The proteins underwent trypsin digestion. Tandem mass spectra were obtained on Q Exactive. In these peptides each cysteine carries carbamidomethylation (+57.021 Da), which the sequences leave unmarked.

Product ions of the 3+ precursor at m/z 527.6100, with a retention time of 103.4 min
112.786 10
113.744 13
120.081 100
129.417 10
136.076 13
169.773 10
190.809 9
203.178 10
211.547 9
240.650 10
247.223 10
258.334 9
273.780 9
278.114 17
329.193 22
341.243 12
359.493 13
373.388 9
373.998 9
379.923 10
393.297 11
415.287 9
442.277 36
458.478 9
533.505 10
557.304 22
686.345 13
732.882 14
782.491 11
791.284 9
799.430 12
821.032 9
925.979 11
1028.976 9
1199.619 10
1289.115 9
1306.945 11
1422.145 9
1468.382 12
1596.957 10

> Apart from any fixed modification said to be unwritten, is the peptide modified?
The answer is no.

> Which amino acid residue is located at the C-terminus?
The residue is arginine (R).

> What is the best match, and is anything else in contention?
YNIPFFLEDLGPR
Conf.: 0.99
Alternative assignments: none

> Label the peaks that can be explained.
mz,ion
120.081,immonium F
442.277,y_4
557.304,y_5
329.193,y_3
278.114,b_2
686.345,y_6
136.076,immonium Y
799.430,y_7

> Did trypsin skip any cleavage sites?
Zero missed sites.